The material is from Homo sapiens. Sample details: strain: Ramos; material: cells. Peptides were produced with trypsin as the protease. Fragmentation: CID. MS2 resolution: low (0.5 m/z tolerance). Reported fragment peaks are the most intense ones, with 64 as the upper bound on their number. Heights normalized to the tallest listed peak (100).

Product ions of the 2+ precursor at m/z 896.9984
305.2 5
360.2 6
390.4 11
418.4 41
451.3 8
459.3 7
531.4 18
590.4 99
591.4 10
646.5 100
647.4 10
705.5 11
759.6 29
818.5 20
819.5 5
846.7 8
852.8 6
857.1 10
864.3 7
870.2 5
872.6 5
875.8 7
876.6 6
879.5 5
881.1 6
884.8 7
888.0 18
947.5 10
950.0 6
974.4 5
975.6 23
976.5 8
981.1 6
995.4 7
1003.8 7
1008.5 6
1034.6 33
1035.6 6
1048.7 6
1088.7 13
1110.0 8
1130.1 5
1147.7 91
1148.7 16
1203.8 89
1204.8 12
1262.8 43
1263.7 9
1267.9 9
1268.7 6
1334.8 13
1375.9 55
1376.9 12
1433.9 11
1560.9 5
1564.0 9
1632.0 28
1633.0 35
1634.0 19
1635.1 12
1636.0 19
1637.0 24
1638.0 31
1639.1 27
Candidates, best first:
1) [TMTpro]-LLDISELDMVGAGR: near certain
Modified residues: a TMTpro tag on the N-terminus; Precursor mass error: +5.4 ppm; Bonds covered: 10 of 13; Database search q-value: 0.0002; Species: Homo sapiens; Residues the ladder does not order: G11-R14
Explained peaks:
b(3)	646.5
y(6)	590.4
y(11)	1147.7
b(8)	1203.8
y(13)	1375.9
y(12)	1262.8
b(1)	418.4
y(10)	1034.6
b(4)	759.6
b(6)	975.6
y(8)	818.5
precursor-H2O 2+	888.0
b(2)	531.4
y(11) 13C	1148.7
b(9)	1334.8
b(7)	1088.7
b(8) 13C	1204.8
y(13) 13C	1376.9
a(1)	390.4
y(7)	705.5
b(10)	1433.9
y(9)	947.5
b(3) 13C	647.4
y(6) 13C	591.4
y(12) 13C	1263.7
b(5)	846.7
b(6) 13C	976.5
y(5)	459.3
y(10) 13C	1035.6
y(4)	360.2
y(8) 13C	819.5